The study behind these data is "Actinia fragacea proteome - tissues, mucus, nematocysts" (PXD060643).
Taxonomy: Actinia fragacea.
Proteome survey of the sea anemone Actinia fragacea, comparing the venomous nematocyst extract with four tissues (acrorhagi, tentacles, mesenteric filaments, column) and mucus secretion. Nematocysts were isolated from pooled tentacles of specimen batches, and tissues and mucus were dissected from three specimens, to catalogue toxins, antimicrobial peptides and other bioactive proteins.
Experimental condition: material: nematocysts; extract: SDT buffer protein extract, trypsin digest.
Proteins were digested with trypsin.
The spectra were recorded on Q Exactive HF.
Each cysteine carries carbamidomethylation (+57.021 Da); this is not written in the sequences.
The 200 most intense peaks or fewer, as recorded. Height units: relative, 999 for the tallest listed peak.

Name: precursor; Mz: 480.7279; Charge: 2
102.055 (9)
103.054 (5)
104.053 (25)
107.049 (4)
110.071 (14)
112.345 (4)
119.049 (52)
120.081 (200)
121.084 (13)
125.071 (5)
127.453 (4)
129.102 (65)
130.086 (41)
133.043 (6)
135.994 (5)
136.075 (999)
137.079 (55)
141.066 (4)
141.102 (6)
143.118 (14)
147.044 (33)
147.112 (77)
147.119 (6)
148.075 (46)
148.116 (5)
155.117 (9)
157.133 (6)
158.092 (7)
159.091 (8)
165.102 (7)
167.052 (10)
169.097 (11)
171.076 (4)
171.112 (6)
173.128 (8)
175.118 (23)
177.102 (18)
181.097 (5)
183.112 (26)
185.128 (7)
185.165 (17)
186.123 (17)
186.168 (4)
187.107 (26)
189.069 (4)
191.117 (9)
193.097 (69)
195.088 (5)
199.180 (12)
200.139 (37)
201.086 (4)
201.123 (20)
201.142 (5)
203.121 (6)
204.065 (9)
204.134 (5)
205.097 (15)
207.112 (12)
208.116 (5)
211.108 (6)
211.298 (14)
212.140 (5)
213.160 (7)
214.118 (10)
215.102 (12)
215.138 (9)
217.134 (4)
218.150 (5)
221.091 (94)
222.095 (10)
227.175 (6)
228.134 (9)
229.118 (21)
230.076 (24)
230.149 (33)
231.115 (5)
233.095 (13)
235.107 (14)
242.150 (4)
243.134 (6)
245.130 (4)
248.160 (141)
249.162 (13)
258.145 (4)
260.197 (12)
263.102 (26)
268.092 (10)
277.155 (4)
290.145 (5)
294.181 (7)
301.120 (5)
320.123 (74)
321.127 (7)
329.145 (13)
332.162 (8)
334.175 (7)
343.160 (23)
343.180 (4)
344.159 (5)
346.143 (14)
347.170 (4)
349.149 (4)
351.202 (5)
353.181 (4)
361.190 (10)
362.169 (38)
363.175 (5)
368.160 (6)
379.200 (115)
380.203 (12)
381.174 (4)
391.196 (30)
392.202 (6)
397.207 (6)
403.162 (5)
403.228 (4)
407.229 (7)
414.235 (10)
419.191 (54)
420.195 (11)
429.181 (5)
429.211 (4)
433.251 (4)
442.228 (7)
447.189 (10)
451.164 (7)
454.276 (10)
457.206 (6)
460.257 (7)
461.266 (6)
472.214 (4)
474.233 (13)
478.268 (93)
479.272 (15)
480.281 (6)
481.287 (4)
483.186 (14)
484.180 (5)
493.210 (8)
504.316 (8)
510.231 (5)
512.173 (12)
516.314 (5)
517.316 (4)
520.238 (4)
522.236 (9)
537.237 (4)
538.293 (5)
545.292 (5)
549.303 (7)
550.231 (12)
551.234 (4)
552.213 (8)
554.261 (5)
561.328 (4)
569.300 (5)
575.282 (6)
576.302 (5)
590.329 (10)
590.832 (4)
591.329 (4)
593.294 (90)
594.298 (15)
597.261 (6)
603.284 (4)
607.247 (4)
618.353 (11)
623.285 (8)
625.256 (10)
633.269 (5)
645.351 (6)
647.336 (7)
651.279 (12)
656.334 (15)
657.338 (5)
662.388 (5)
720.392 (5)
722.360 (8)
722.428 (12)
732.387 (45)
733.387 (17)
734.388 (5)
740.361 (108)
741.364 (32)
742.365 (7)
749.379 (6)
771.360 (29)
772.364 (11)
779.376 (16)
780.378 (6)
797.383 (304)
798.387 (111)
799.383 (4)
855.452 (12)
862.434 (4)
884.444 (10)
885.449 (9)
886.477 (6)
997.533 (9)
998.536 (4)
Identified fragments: y1+ +K at 147.112; y2+ +T at 248.160; y3+ +M at 379.200; y4+ +V at 478.268; y5+ +D at 593.294; y6+ +F at 740.361; y7+ +G at 797.383; b2+ +YG at 221.091; b3+ +F at 368.160; b4+ +D at 483.186; y1-H2O+ at 129.102; y1-NH3+ at 130.086; y2-H2O+ at 230.149; y3-H2O+ at 361.190; y3-NH3+ at 362.169; y4-H2O+ at 460.257; y5-H2O+ at 575.282; y7-H2O+ at 779.376; a2+ at 193.097; precursor-NH3++ at 472.214; internal GF-CO at 177.102; internal DV-CO at 187.107; internal VM-CO at 203.121; internal GF at 205.097; internal DV at 215.102; internal VM at 231.115; internal MT at 233.095; internal FD-CO at 235.107; internal FD at 263.102; internal GFD at 320.123; internal VMT at 332.162; internal DVM at 346.143; internal GFDV at 419.191; internal DVMT at 447.189; internal FDVM at 493.210; imm M at 104.053; imm F at 120.081; imm Y at 136.075; imm F iso1 at 121.084; imm Y iso1 at 137.079; y1+ iso1 at 148.116; b2+ iso1 at 222.095; y2+ iso1 at 249.162; internal GFD iso1 at 321.127; y3-NH3+ iso1 at 363.175; y3+ iso1 at 380.203; internal GFDV iso1 at 420.195; y4+ iso1 at 479.272; y5+ iso1 at 594.298; y6+ iso1 at 741.364; y6+ iso2 at 742.365; y7-H2O+ iso1 at 780.378; y7+ iso1 at 798.387; y7+ iso2 at 799.383
Proposed peptide: YGFDVMTK
Estimated confidence: confident
Modified residues: none; Formula: C44H65N9O13S; Monoisotopic mass: 959.4423 Da; Intensity explained: 70%; Observed mass: 959.441 Da; Order not fixed by the main ion series: none